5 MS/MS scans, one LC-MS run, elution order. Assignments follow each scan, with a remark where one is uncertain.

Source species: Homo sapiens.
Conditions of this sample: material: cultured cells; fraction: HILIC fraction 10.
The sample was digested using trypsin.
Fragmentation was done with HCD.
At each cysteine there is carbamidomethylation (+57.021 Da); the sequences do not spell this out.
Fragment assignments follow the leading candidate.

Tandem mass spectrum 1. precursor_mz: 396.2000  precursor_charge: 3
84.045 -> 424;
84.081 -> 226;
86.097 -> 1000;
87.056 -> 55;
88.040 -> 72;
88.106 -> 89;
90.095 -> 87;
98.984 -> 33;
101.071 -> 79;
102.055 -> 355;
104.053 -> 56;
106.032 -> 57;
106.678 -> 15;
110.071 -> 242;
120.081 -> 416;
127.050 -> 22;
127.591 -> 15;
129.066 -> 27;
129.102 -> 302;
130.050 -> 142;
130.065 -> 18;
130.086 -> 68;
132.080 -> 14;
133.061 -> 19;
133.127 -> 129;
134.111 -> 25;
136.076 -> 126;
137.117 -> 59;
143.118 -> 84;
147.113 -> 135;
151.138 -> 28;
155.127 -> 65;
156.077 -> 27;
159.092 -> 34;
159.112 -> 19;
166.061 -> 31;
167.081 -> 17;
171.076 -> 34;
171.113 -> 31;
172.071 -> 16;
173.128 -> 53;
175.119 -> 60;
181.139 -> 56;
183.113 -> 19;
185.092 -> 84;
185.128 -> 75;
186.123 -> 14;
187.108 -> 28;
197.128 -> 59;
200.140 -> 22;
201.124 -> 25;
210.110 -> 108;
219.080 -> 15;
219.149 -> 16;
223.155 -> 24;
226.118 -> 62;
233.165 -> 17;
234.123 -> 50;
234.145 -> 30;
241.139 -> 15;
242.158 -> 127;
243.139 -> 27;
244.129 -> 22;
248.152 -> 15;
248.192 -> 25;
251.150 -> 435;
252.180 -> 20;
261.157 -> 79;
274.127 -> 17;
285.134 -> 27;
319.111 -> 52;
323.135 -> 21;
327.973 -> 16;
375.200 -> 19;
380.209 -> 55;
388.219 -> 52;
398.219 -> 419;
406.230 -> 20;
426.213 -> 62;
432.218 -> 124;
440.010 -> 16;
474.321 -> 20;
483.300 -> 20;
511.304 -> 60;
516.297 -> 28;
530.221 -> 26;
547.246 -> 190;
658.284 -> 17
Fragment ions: 84.05 is imm(E-H2O), 84.08 is imm(K-NH3), 86.10 is imm(L/I), 87.06 is imm(N), 102.06 is imm(E), 110.07 is imm(H), 120.08 is imm(F), 129.10 is y1-H2O, 130.09 is y1-NH3, 147.11 is y1, 172.07 is internal-GN, 223.16 is a2, 244.13 is y2-NH3, 251.15 is b2, 261.16 is y2, 274.13 is y5++, 285.13 is internal-HF, 375.20 is y3, 380.21 is b3-H2O, 398.22 is b3, 432.22 is y4, 511.30 is b4, 530.22 is y5-NH3, 547.25 is y5, 658.28 is y6-H2O
Putative peptide: LHFLEN(+0.98)GNNK, probability 99%
Elemental formula: C52H79N15O17
Theoretical neutral mass: 1185.5778 Da
From protein: Kinesin-like protein KIF14 (KIF14, Q15058)
Precursor neutral mass: 1185.578 Da
Order not fixed by the main ion series: L1-H2

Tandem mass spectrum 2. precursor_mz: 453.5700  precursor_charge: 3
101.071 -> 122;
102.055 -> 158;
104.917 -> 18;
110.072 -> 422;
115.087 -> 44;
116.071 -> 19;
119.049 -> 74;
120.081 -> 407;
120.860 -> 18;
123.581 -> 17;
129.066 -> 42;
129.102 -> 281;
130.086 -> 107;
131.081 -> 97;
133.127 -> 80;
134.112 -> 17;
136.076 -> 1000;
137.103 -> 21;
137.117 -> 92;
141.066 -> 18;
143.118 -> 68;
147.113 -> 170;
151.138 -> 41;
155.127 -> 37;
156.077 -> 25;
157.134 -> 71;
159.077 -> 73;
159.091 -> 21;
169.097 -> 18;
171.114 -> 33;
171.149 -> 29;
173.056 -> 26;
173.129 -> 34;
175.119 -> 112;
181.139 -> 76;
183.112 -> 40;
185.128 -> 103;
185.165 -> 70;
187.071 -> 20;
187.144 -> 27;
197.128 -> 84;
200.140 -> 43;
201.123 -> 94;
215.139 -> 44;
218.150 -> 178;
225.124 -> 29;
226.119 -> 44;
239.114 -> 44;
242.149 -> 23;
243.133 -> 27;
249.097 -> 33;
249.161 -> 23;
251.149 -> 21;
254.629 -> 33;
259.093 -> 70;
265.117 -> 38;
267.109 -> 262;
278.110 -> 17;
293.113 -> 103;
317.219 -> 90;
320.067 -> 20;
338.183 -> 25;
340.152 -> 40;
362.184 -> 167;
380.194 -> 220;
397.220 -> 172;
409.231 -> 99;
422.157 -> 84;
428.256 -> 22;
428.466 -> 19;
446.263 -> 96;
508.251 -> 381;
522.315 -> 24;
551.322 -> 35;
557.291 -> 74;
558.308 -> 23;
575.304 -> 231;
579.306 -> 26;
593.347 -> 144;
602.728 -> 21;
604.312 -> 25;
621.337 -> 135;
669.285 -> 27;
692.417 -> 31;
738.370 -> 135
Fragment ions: 101.07 is imm(Q), 102.06 is imm(E), 110.07 is imm(H), 129.10 is y1-H2O, 130.09 is y1-NH3, 136.08 is imm(Y), 143.12 is internal-VA-CO, 147.11 is y1, 171.11 is internal-VA, 200.14 is y2-H2O, 201.12 is y2-NH3, 215.14 is internal-EI-CO, 218.15 is y2, 225.12 is internal-EI-H2O, 239.11 is a2, 242.15 is internal-IQ, 243.13 is internal-EI, 249.10 is b2-H2O, 254.63 is b4++, 259.09 is internal-EE, 265.12 is internal-YE-CO, 267.11 is b2, 293.11 is internal-YE, 317.22 is y3, 362.18 is b3-H2O, 380.19 is b3, 422.16 is internal-YEE, 446.26 is y4, 508.25 is b4, 557.29 is y5-H2O, 575.30 is y5, 604.31 is b5-NH3, 621.34 is b5, 738.37 is y6
Putative peptide: HEIQIYEEVAK, probability 99%
Elemental formula: C61H95N15O20
Theoretical neutral mass: 1357.6878 Da
From protein: Protein PALS2 (PALS2, Q9NZW5)
Precursor neutral mass: 1357.688 Da
Order not fixed by the main ion series: H1-E2

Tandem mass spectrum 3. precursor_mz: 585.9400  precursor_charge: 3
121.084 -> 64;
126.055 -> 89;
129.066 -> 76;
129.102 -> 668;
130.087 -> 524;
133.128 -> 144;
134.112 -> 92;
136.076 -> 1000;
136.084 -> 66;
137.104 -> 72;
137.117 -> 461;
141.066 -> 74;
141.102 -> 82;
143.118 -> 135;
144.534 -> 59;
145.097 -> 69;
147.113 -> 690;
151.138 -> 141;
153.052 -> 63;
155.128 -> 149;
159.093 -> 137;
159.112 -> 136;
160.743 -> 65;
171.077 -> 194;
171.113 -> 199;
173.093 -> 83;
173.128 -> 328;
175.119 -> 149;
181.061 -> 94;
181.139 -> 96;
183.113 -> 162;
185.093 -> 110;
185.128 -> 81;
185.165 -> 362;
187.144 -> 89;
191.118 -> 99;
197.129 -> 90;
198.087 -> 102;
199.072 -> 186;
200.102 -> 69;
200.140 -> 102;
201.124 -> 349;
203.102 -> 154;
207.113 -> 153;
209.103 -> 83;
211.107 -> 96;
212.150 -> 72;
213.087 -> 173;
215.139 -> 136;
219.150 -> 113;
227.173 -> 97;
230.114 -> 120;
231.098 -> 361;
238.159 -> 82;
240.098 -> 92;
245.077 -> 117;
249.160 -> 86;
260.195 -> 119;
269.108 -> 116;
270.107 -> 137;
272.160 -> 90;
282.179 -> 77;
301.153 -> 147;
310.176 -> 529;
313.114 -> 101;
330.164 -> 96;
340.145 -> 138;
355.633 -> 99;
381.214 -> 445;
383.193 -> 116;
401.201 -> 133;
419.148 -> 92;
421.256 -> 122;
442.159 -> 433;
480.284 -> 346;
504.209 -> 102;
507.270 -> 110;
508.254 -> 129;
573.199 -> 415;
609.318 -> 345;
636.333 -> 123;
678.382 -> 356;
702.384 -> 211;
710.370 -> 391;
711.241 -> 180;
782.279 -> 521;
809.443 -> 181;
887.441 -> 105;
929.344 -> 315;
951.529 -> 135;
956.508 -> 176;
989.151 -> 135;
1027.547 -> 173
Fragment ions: 129.10 is y1-H2O, 130.09 is y1-NH3, 136.08 is imm(Y), 143.12 is internal-VA-CO, 147.11 is y1, 171.11 is internal-VA, 173.13 is internal-VT-CO, 183.11 is internal-VT-H2O, 198.09 is b2-H2O, 199.07 is b2-NH3, 201.12 is internal-VT, 203.10 is internal-TE-CO, 209.10 is internal-HA, 213.09 is internal-TE-H2O, 231.10 is internal-TE, 245.08 is internal-ED, 269.11 is internal-MH, 310.18 is y2, 330.16 is internal-VTE, 340.15 is internal-MHA, 355.63 is b6-H2O++, 381.21 is y3, 401.20 is internal-TEVA, 442.16 is b4-H2O, 480.28 is y4, 573.20 is b5-H2O, 609.32 is y5, 710.37 is y6, 711.24 is b6-NH3, 782.28 is b7-NH3, 809.44 is y7, 929.34 is b8-NH3, 956.51 is y8, 1027.55 is y9
Putative peptide: QSEDMHAFVTEVAYK with an M+1 precursor, probability 85%
Elemental formula: C77H115N19O26S
Theoretical neutral mass: 1753.7981 Da
From protein: Dihydroxyacetone phosphate acyltransferase (GNPAT, O15228)
Precursor neutral mass: 1754.798 Da (M+1 peak)
Order not fixed by the main ion series: Q1-H6

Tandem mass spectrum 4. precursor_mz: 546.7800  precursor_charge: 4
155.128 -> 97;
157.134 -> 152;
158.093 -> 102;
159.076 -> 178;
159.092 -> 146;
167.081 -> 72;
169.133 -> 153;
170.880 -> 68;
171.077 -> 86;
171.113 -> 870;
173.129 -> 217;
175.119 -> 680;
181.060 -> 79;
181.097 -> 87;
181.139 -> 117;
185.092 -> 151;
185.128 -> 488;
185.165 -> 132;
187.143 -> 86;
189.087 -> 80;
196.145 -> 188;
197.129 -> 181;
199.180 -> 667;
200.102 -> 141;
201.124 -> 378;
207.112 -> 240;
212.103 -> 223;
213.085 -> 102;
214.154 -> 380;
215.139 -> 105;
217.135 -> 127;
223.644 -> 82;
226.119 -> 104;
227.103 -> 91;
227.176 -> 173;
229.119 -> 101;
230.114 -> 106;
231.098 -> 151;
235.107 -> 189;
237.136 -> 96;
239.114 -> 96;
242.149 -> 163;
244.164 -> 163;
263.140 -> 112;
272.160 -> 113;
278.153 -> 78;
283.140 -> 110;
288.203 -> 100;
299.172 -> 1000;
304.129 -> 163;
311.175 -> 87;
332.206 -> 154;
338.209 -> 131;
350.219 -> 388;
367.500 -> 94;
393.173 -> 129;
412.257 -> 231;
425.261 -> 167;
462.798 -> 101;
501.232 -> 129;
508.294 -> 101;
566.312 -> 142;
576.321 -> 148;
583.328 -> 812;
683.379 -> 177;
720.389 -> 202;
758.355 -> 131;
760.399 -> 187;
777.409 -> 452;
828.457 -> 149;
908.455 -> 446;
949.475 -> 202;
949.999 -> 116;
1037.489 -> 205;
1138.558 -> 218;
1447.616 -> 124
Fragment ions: 158.09 is y1-NH3, 159.08 is internal-GT, 171.11 is b2, 175.12 is y1, 199.18 is internal-II-CO, 207.11 is internal-YA-CO, 213.09 is internal-Q(+0.98)T-H2O, 214.15 is internal-LQ-CO, 227.18 is internal-II, 231.10 is internal-Q(+0.98)T, 235.11 is internal-YA, 239.11 is internal-TH, 242.15 is internal-LQ, 272.16 is internal-IGT, 288.20 is y2, 299.17 is b3, 412.26 is b4, 425.26 is y3, 501.23 is y13+++, 508.29 is y4-H2O, 566.31 is y5-NH3, 583.33 is y5, 720.39 is y6, 760.40 is y7-NH3, 777.41 is y7, 828.46 is b8-H2O, 908.46 is y8, 1037.49 is y9, 1138.56 is y10
Putative peptide: GLQIIGTYAQ(+0.98)TEMGHGTHLR, probability 55%; or GLQIIGTYAQTEMGHGTHLR with an M+1 precursor, probability 40%
From protein: Peroxisomal acyl-coenzyme A oxidase 1 (ACOX1, Q15067)
Precursor neutral mass: 2183.091 Da

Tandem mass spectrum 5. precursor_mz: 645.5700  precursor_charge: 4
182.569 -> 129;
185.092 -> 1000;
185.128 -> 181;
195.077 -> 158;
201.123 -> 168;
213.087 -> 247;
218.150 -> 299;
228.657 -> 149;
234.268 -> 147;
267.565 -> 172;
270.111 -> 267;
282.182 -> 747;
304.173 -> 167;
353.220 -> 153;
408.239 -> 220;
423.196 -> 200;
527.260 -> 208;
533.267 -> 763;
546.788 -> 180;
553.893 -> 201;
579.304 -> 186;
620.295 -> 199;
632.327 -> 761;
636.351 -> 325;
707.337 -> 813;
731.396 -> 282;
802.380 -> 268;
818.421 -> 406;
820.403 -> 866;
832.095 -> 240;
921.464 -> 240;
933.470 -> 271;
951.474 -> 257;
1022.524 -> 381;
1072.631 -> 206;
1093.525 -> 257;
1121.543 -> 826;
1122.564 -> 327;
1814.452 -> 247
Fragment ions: 185.09 is a2, 195.08 is b2-H2O, 201.12 is y2-NH3, 213.09 is b2, 218.15 is y2, 270.11 is b3, 533.27 is y4, 620.30 is y5, 707.34 is y6, 921.46 is y8, 1093.53 is b10, 1121.54 is y10
Putative peptide: DPGLQHGQLFN(+0.98)HLAETLSSWEAK, probability 45%; or DPGLQHGQ(+0.98)LFNHLAETLSSWEAK, probability 20%; or DPGLQ(+0.98)HGQLFNHLAETLSSWEAK, probability 20%
From protein: E3 ubiquitin-protein ligase listerin (LTN1, O94822)
Precursor neutral mass: 2578.251 Da